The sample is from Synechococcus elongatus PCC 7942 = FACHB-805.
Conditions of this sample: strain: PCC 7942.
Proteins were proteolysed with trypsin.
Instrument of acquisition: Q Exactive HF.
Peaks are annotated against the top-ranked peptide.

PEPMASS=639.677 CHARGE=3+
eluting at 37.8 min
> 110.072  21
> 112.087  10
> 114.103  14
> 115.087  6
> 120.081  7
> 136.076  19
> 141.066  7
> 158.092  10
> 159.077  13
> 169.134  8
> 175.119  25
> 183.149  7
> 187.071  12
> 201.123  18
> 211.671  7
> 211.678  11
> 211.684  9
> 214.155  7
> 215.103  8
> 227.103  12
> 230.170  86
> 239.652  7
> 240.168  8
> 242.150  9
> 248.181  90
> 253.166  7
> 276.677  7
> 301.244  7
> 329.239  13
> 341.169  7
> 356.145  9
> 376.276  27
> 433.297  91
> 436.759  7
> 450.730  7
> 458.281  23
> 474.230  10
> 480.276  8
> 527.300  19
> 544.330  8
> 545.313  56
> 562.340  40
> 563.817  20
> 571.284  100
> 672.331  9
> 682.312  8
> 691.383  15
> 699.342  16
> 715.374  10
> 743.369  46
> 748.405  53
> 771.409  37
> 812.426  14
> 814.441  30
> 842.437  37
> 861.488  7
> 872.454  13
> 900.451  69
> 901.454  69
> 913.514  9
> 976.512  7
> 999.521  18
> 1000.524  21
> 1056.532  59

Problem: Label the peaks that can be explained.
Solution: y1 +K[TMT6plex] at 376.28 | y2 +G at 433.30 | y3 +E at 562.34 | y4 +E at 691.38 | y5 +G at 748.41 | y6 +I at 861.49 | y7 +D at 976.51 | b5 at 571.28 | b6 +T at 672.33 | b7 +A at 743.37 | b8 +V at 842.44 | b10 +VD at 1056.53 | y3-18 at 544.33 | y3-17 at 545.31 | b2-17 at 253.17 | a7 at 715.37 | a8 at 814.44 | Imm-R-17 at 112.09 | tag ion at 230.17

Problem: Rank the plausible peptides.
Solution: LREGDTAVVDIGEEGK[TMT6plex]
Conf.: 99%

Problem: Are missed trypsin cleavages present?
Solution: Cleavage did not occur after R2; the total is 1.

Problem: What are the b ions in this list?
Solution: b5, b6, b7, b8 and b10.